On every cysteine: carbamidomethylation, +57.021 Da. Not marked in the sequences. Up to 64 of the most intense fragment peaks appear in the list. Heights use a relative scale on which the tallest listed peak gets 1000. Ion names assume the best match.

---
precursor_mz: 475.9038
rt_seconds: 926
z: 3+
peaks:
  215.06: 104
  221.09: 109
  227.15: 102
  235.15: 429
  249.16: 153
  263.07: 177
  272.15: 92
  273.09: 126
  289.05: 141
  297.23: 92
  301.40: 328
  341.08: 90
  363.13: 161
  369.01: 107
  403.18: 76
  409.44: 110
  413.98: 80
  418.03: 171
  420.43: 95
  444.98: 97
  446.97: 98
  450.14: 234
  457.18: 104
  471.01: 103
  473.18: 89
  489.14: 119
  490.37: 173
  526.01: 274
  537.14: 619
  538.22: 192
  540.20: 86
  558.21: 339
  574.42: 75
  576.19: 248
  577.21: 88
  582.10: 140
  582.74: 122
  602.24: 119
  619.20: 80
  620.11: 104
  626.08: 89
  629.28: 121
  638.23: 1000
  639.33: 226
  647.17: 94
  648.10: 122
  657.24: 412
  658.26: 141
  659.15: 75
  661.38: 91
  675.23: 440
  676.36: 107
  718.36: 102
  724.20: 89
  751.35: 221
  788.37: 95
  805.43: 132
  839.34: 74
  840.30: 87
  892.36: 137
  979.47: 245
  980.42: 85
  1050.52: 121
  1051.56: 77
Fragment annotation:
  638.23 y6
  537.14 y5
  675.23 b6
  657.24 b6-H2O
  558.21 b5-H2O
  576.19 b5
  450.14 y4
  639.33 y6 isotope
  751.35 y7
  538.22 y5 isotope
  363.13 y3
  658.26 b6-H2O isotope
  273.09 a2
  489.14 b4
  676.36 b6 isotope
  788.37 b7
  577.21 b5 isotope
ID: HYSTSVITSSSTR
Estimated probability: 99%
Modifications: none | Molecular formula: C59H96N18O23 | Precursor mass error: -0.0 ppm | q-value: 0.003 | Species: Homo sapiens | Precursor neutral mass: 1424.690 Da | Specificity: one end was not made by the enzyme

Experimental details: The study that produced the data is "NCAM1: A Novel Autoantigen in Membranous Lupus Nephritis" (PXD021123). The sample analysed here came from Homo sapiens. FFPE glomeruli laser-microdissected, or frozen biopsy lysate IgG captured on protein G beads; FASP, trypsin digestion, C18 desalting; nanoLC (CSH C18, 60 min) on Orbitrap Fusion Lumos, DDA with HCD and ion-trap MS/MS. The proteins underwent trypsin digestion. The spectra come from Orbitrap Fusion Lumos, and fragmentation was by HCD. Fragment tolerance: 0.5 m/z.